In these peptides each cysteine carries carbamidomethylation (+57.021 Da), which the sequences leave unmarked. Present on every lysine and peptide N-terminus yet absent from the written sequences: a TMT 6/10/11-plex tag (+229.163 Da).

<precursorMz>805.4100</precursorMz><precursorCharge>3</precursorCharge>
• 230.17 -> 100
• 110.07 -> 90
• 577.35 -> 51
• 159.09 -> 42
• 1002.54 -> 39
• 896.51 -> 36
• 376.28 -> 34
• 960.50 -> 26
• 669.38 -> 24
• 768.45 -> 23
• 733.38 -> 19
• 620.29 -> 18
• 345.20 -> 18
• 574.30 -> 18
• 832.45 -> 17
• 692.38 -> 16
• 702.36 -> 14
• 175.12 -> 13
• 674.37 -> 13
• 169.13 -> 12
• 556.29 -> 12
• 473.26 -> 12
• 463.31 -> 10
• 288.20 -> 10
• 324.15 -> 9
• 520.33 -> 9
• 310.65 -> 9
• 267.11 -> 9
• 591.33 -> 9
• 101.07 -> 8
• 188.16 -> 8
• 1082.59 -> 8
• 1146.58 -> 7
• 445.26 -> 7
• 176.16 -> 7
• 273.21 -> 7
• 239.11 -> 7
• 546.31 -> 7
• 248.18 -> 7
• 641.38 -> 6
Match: DQM(+15.99)LVQWHEPVNDGGSK, probability 99%
Modifications: oxidation on M3
Elemental formula: C99[13C]8H166N26[15N]2O33S
Theoretical neutral mass: 2413.2102 Da
Explained intensity: 84%
Bond coverage: 13 of 16
Protein match: Titin (Ttn, A2ASS6)
Residues: 26308-26324
Taxon: Mus musculus
Marked peaks: 376.28 y1 | 463.31 y2 | 520.33 y3 | 577.35 y4 | 692.38 y5 | 1002.54 y8 | 345.20 b1 | 473.26 b2 | 620.29 b3 | 733.38 b4 | 832.45 b5 | 960.50 b6 | 1146.58 b7 | 674.37 y5-H2O | 556.29 b3-CH4SO | 669.38 b4-CH4SO | 768.45 b5-CH4SO | 896.51 b6-CH4SO | 1082.59 b7-CH4SO | 445.26 a2 | 239.11 int(HE-CO) | 267.11 int(HE) | 324.15 int(WH) | 101.07 imm Q | 110.07 imm H | 159.09 imm W | 230.17 intact tag

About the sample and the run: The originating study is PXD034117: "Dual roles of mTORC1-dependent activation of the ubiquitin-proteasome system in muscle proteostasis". This sample is of Mus musculus origin. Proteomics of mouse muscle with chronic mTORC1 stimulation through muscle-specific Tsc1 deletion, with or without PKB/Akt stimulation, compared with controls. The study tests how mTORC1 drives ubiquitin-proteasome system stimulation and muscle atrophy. Experimental condition: material: skeletal muscle. Enzyme used for proteolysis: trypsin. Note that the instrument was Q Exactive HF.